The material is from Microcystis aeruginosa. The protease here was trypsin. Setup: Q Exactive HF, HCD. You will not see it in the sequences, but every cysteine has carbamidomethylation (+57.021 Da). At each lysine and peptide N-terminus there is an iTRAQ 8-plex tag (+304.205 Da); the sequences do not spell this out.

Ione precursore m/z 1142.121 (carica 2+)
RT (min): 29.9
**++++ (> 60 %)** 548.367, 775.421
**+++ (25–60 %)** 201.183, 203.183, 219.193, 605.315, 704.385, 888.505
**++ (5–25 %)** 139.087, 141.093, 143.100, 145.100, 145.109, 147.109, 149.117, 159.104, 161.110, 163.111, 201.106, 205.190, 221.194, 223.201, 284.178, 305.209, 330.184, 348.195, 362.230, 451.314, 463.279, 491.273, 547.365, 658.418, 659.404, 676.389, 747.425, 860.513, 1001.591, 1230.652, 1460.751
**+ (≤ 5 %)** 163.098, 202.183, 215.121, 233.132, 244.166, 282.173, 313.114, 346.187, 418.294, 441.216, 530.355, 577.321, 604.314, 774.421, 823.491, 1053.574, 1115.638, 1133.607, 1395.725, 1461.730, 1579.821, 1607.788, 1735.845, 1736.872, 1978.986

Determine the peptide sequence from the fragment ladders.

Given a precursor m/z of 1142.121 and a charge of 2+, the neutral mass equals 2282.227 Da.

y ions, from the C-terminus, starting at water plus a proton (19.018):
y1 451.314: +432.296 = K(+304.21)
y2 548.367: +97.053 = P
y4 823.491: +275.124 = a mass that would fit F + Q
y6 1053.574: +230.083 = a mass that would fit E + T
y(n) 1395.725: +342.151 = a gap (residues unknown)
The gap from the last y ion to the whole peptide (MH+) is 887.51, which corresponds to a gap (residues unknown)

Stepping through the b ions from the N-terminus, beginning from a proton (1.007):
b1 362.230: +361.223 = G with the terminal +304.21
b2 491.273: +129.043 = E
b3 605.315: +114.042 = N
b4 704.385: +99.070 = V
b5 775.421: +71.036 = A
b6 888.505: +113.084 = L/I
b7 1001.591: +113.086 = L/I
b8 1115.638: +114.047 = N
b9 1230.652: +115.014 = D
b11 1460.751: +230.099 = a mass that would fit E + T, or M + V

Reading, N- to C-terminus: GENVALLND[230.099 Da][275.124 Da]PK (unresolved stretches are given as masses). L = Leu or Ile.

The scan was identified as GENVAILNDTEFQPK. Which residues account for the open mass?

230.099 = TE (calculated 230.090)
275.124 = FQ (calculated 275.127)
Peptide mass: 2282.237 Da (calculated).

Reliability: 99%
Annotation: 548.367 -> y2, 775.421 -> b5, 605.315 -> b3, 888.505 -> b6, 704.385 -> b4, 676.389 -> a4, 491.273 -> b2, 451.314 -> y1, 362.230 -> b1, 1001.591 -> b7, 305.209 -> cleaved tag, 659.404 -> y3-NH3, 1230.652 -> b9, 463.279 -> a2, 1460.751 -> b11, 658.418 -> y3-H2O, 747.425 -> a5, 860.513 -> a6, 1115.638 -> b8, 1053.574 -> y6, 823.491 -> y4, 530.355 -> y2-H2O, 577.321 -> a3, 1395.725 -> y9, 1579.821 -> a12, 1735.845 -> b13, 1607.788 -> b12, 1133.607 -> prec-NH3^2+